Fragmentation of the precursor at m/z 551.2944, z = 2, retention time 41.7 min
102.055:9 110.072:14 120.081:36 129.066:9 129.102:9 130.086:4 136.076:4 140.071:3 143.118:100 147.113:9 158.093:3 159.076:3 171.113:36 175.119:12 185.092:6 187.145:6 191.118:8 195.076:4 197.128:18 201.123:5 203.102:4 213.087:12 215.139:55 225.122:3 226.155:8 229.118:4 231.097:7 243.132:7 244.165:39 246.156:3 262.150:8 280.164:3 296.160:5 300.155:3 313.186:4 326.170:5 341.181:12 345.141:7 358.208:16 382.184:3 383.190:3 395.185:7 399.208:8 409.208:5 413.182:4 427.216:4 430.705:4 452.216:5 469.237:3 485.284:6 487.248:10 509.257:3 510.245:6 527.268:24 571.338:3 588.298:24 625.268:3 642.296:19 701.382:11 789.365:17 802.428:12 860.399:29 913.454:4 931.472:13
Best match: AVETLTENPK, 0.99
Elemental formula: C47H80N12O18 | Calculated monoisotopic mass: 1100.5714 Da | Precursor error: +2.6 ppm | Explained intensity: 60% | Cleavages seen: 8 of 9 | Precursor neutral mass: 1100.574 Da | Specificity: one end was not made by the enzyme | Order not fixed by the main ion series: A1-V2
Fragment ions: 102.055 immonium E; 129.102 y1-H2O; 130.086 y1-NH3; 143.118 a2; 147.113 y1; 171.113 b2; 187.145 int TL-CO; 197.128 int TL-H2O; 201.123 int VE-CO; 203.102 int ET-CO; 213.087 int ET-H2O; 215.139 int TL; 226.155 y2-H2O; 229.118 int VE; 231.097 int ET; 244.165 y2; 300.155 b3; 341.181 y3-NH3; 345.141 int TEN; 358.208 y3; 383.190 b4-H2O; 469.237 y4-H2O; 487.248 y4; 588.298 y5; 701.382 y6; 802.428 y7; 913.454 y8-H2O; 931.472 y8

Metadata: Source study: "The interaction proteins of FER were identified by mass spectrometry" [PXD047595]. The biological material was derived from Arabidopsis thaliana. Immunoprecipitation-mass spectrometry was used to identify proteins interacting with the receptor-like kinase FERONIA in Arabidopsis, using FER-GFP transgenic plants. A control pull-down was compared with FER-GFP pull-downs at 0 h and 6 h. Digest: trypsin. Tandem mass spectra were obtained on Q Exactive Plus by means of HCD fragmentation.